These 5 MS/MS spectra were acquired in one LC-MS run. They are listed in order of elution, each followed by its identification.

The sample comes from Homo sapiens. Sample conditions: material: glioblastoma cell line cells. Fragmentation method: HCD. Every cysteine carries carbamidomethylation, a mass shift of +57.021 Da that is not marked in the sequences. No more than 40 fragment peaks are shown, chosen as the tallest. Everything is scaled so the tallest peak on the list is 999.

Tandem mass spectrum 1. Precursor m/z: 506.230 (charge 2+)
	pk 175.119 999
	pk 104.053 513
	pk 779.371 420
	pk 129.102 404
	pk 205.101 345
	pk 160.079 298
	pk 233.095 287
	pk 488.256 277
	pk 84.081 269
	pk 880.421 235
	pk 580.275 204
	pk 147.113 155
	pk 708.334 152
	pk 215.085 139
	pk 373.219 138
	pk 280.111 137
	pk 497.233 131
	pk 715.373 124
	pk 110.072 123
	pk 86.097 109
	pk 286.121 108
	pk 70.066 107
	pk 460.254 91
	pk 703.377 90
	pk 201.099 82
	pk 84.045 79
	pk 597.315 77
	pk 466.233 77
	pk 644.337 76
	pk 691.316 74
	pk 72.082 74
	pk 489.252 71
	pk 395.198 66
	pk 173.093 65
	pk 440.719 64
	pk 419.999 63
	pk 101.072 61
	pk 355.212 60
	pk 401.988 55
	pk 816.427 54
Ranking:
  MTAQNAM[Oxidation]TK | 90%
Elemental formula: C39H70N12O15S2
Share of listed intensity explained: 56%
Organism: Homo sapiens
Observed mass: 1010.445 Da
Annotated peaks:
147.113	y1
395.198	y3
466.233	y4
580.275	y5
708.334	y6
779.371	y7
880.421	y8
233.095	b2
129.102	y1-H2O
644.337	y6-CH4SO
715.373	y7-CH4SO
215.085	b2-H2O
286.121	b3-H2O
205.101	a2
497.233	parent-H2O^2+
173.093	int(TA)
84.045	imm(Q-NH3)
84.081	imm(K-NH3)
101.072	imm(Q)
104.053	imm(M)

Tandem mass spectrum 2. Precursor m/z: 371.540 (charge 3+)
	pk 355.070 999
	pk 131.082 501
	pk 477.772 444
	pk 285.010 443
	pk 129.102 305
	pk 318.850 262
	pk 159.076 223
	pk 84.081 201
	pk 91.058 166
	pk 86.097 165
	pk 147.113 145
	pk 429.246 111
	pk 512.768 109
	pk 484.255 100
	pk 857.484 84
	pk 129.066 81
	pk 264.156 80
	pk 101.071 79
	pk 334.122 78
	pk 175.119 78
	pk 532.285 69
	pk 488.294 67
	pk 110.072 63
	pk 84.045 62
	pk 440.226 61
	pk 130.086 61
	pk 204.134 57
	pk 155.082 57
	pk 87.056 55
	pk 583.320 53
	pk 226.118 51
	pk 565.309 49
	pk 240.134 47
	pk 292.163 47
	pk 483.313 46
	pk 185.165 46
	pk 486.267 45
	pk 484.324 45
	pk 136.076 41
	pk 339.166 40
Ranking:
  SAPGGGSKVPQK | 90%
Elemental formula: C47H81N15O16
Share of listed intensity explained: 46%
Organism: Homo sapiens
Observed mass: 1111.598 Da
Annotated peaks:
147.113	y1
857.484	y9
429.246	y9^2+
477.772	y10^2+
318.850	y10^3+
159.076	b2
129.102	y1-H2O
130.086	y1-NH3
131.082	a2
226.118	int(APG)
484.255	int(PGGGSK)
84.045	imm(Q-NH3)
84.081	imm(K-NH3)
101.071	imm(Q)

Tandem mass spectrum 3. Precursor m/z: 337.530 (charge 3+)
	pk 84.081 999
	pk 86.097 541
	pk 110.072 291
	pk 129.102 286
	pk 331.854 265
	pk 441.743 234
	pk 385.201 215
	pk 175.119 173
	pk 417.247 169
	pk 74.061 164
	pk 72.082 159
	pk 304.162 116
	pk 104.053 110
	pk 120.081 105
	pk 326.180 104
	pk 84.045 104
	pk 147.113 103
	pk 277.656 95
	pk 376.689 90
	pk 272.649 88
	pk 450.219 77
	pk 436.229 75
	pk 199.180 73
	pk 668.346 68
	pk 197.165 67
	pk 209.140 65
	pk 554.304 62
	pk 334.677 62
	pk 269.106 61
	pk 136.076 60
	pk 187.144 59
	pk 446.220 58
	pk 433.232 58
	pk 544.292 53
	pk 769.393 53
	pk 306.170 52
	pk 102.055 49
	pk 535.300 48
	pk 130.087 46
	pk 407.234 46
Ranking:
  KITNHLER | 99%
Elemental formula: C43H75N15O13
Share of listed intensity explained: 68%
Organism: Homo sapiens
Observed mass: 1009.568 Da
Annotated peaks:
175.119	y1
304.162	y2
417.247	y3
554.304	y4
277.656	y4^2+
668.346	y5
334.677	y5^2+
769.393	y6
385.201	y6^2+
441.743	y7^2+
376.689	y6-NH3^2+
433.232	y7-NH3^2+
331.854	parent-NH3^3+
74.061	imm(T)
84.045	imm(E-H2O)
84.081	imm(K-NH3)
86.097	imm(L/I)
102.055	imm(E)
110.072	imm(H)

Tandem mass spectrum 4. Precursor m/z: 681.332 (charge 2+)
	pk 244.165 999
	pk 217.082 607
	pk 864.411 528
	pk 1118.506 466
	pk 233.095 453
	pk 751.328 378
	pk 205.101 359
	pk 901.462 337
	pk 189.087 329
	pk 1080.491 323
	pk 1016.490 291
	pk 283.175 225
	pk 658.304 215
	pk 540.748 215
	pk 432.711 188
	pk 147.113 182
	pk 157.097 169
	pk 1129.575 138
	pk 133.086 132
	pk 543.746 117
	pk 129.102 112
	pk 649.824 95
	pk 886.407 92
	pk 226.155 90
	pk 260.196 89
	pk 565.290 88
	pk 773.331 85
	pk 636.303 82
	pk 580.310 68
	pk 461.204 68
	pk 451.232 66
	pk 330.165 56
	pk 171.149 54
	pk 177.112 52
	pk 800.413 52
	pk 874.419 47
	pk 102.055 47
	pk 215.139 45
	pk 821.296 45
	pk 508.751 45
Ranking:
  TMIDPTSKEDPK | 99%
Elemental formula: C57H96N14O22S
Share of listed intensity explained: 53%
Organism: Homo sapiens
Observed mass: 1360.649 Da
Annotated peaks:
147.113	y1
244.165	y2
901.462	y8
451.232	y8^2+
1016.490	y9
508.751	y9^2+
1129.575	y10
565.290	y10^2+
233.095	b2
461.204	b4
1118.506	b10
129.102	y1-H2O
226.155	y2-H2O
205.101	a2
189.087	int(TS)
658.304	int(PTSKED)
102.055	imm(E)

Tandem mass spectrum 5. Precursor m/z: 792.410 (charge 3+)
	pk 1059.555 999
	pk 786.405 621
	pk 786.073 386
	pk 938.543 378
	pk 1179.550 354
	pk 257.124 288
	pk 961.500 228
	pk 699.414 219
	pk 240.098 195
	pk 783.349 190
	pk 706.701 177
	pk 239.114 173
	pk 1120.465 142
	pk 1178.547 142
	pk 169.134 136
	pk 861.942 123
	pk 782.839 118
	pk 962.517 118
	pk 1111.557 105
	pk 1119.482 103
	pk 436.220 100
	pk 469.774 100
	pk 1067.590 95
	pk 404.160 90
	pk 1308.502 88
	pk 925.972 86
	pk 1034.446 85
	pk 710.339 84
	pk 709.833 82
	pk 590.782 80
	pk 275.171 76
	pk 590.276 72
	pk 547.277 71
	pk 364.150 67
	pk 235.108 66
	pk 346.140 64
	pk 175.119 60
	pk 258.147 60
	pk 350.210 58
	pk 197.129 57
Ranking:
  QQPVAQSYGGYKEPAAPVSIQR picked at isotope +1 | 90%
Elemental formula: C105H164N30O33
Share of listed intensity explained: 75%
Organism: Homo sapiens
Observed mass: 2374.208 Da (M+1 peak)
Annotated peaks:
175.119	y1
699.414	y6
350.210	y6^2+
938.543	y9
469.774	y9^2+
1067.590	y10
861.942	y16^2+
925.972	y17^2+
961.500	y18^2+
1059.555	y20^2+
706.701	y20^3+
257.124	b2
1179.550	b11
239.114	b2-H2O
240.098	b2-NH3
436.220	b4-NH3
709.833	b13-H2O^2+
710.339	b13-NH3^2+
786.073	parent-H2O^3+
786.405	parent-NH3^3+
169.134	int(PV-CO)
197.129	int(PV)
258.147	int(KE)